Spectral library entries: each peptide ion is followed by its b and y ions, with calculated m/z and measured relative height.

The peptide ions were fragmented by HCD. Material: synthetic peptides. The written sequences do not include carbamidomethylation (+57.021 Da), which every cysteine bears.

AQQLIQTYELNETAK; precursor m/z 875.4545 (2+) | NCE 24
147.113 4 y1
200.103 38 b2
218.150 6 y2
319.198 12 y3
328.162 83 b3
441.246 99 b4
448.240 8 y4
554.330 58 b5
562.283 20 y5
598.793 2 y10(2+)
655.335 1 y11(2+)
675.367 16 y6
682.388 14 b6
775.907 26 y13(2+)
783.436 10 b7
804.410 26 y7
839.936 3 y14(2+)
946.499 4 b8
967.473 36 y8
1068.521 54 y9
1075.542 3 b9
1188.626 2 b10
1196.579 100 y10
1309.663 59 y11
1422.747 26 y12
1431.711 2 b12
1532.759 1 b13
1550.806 13 y13

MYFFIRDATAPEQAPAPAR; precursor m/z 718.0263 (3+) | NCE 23
175.119 2 y1
256.153 16 y5(2+)
291.672 2 y6(2+)
295.111 15 b2
343.209 6 y3
355.701 2 y7(2+)
414.246 3 y4
442.180 6 b3
468.749 97 y9(2+)
504.267 15 y10(2+)
511.299 100 y5
522.752 2 b8(2+)
573.276 6 b9(2+)
582.336 24 y6
589.248 2 b4
608.795 5 b10(2+)
657.321 2 b11(2+)
702.332 4 b5
710.394 18 y7
721.842 4 b12(2+)
725.873 6 y14(2+)
782.416 6 y15(2+)
785.872 8 b13(2+)
821.390 29 b14(2+)
839.437 7 y8
855.950 13 y16(2+)
858.433 2 b6
929.484 36 y17(2+)
936.490 38 y9
1007.527 3 y10
1011.016 5 y18(2+)
1044.497 4 b8
1108.575 1 y11
1145.545 12 b9
1216.582 67 b10
1442.677 5 b12
1641.773 4 b14

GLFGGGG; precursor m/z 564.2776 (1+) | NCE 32
133.061 37 y2
171.113 30 b2
190.082 55 y3
247.104 64 y4
318.181 30 b3
375.203 21 b4
394.172 100 y5
432.224 10 b5
489.246 4 b6
507.256 4 y6

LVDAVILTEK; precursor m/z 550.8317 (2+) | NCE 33
147.113 8 y1
213.160 30 b2
276.155 6 y2
328.187 17 b3
377.203 30 y3
399.224 32 b4
490.287 29 y4
498.292 4 b5
603.371 31 y5
702.440 16 y6
773.477 17 y7
888.504 100 y8
987.572 14 y9

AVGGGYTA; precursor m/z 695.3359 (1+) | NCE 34
171.113 30 b2
191.103 100 y2
228.134 15 b3
285.156 9 b4
342.177 38 b5
354.166 20 y3
505.241 30 b6
525.230 14 y6
606.288 28 b7
624.299 6 y7

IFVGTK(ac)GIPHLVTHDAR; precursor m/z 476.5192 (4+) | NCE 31
175.119 8 y1
246.156 69 y2
249.625 3 y4(2+)
261.160 44 b2
300.148 5 y5(2+)
316.839 2 y8(3+)
349.189 8 y9(3+)
360.228 2 b3
361.183 6 y3
406.225 7 y7(2+)
462.593 14 y12(3+)
474.754 21 y8(2+)
496.276 13 y13(3+)
498.242 11 y4
515.283 7 y14(3+)
523.281 100 y9(2+)
548.306 7 y15(3+)
579.823 3 y10(2+)
599.290 29 y5
608.333 44 y11(2+)
693.386 39 y12(2+)
698.358 45 y6
743.910 8 y13(2+)
772.421 54 y14(2+)
811.442 32 y7
821.955 2 y15(2+)
948.501 9 y8
1045.554 51 y9
1215.659 2 y11

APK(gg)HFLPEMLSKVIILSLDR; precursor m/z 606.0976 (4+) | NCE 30
169.097 2 b2
175.119 9 y1
274.651 2 b4(2+)
290.146 4 y2
302.177 1 y5(2+)
348.185 13 b5(2+)
358.719 1 y6(2+)
403.230 8 y3
404.727 45 b6(2+)
411.235 2 b3
453.253 3 b7(2+)
490.262 53 y4
506.297 4 y13(3+)
517.775 6 b8(2+)
528.842 1 y9(2+)
531.625 3 b13(3+)
538.648 34 y14(3+)
548.294 11 b4
569.320 3 b14(3+)
572.358 5 y10(2+)
583.295 8 b9(2+)
603.346 52 y5
628.900 7 y11(2+)
639.837 5 b10(2+)
683.353 7 b11(2+)
694.421 22 y12(2+)
695.362 16 b5
716.430 39 y6
747.400 8 b12(2+)
751.764 2 y18(3+)
758.942 16 y13(2+)
784.115 4 y19(3+)
796.935 17 b13(2+)
807.468 100 y14(2+)
808.446 86 b6
829.514 28 y7
853.477 18 b14(2+)
864.010 2 y15(2+)
910.019 9 b15(2+)
928.583 15 y8
937.545 1 y16(2+)
1056.678 4 y9
1143.710 6 y10
1165.582 2 b9
1256.794 1 y11
1278.666 2 b10